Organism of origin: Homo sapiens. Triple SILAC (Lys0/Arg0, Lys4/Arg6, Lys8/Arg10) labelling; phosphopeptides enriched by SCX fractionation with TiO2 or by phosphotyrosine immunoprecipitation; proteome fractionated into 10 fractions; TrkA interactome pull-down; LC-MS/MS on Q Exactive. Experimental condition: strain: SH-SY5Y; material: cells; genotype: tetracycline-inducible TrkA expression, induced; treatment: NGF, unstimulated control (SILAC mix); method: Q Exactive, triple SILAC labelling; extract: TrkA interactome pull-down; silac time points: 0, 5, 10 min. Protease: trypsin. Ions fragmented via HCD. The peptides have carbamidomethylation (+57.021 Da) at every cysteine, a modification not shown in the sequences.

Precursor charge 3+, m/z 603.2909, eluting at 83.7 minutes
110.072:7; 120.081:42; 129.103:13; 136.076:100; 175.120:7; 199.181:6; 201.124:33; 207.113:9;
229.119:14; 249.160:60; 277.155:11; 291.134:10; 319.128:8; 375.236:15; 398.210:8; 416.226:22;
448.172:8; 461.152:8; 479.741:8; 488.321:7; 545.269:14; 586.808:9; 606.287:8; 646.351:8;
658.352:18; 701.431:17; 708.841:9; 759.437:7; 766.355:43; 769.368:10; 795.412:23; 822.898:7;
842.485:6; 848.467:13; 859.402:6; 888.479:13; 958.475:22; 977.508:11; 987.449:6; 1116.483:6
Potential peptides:
  YLDEDTIYHLQ[+0.9840]PSGR [confident]
Monoisotopic mass: 1806.8424 Da
Precursor error: +4.7 ppm
Matched intensity: 65%
Cleavages seen: 10 of 14
Species: Homo sapiens
Residues whose order the peaks leave open: E4-D5, T6-I7, P12-G14
Identified fragments:
110.072: immonium H
136.076: immonium Y
175.120: y1
201.124: int(LD-CO)
229.119: int(LD)
249.160: a2
277.155: b2
398.210: y7++
416.226: y4
461.152: int(DEDT)
479.741: y8++
545.269: y5
586.808: y10++
658.352: y6
708.841: y12++
766.355: y13++
795.412: y7
822.898: y14++
958.475: y8